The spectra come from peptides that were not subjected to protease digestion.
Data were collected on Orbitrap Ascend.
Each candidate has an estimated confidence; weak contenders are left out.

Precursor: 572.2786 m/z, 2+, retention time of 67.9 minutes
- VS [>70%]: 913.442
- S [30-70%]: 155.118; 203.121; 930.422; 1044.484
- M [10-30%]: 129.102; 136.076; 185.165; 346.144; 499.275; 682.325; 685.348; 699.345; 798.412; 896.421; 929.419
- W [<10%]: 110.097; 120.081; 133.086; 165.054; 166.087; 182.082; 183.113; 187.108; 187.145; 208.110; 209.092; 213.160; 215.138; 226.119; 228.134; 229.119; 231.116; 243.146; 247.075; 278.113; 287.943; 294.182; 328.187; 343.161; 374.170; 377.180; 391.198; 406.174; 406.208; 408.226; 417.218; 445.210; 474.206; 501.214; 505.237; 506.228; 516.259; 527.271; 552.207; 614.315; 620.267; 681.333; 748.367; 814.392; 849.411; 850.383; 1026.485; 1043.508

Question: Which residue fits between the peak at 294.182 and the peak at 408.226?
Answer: Delta = 114.044; match: asparagine (N) (residue mass 114.043).

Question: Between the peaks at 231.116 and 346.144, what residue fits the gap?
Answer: A gap of 115.028 fits aspartate (D), residue mass 115.027.

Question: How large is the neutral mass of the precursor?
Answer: Applying (m/z − 1.00728) × 2 yields 1142.543 Da.

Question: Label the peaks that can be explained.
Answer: 120.081 immonium F | 136.076 immonium Y | 166.087 y1 | 203.121 a2 | 228.134 int VQ | 231.116 b2 | 243.146 int NK | 247.075 int MD | 278.113 int YN | 294.182 y2 | 343.161 int DVQ | 346.144 b3 | 391.198 y3-NH3 | 406.174 int QYN | 406.208 int YNK | 408.226 y3 | 417.218 a4 | 445.210 b4 | 474.206 int MDVQ | 505.237 int VQYN | 506.228 int DVQY | 682.325 y5-NH3 | 699.345 y5 | 798.412 y6 | 850.383 b7 | 896.421 y7-NH3 | 913.442 y7 | 1026.485 y8-H2O | 1044.484 y8

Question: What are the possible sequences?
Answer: VMDVQYNKF, probability 0.99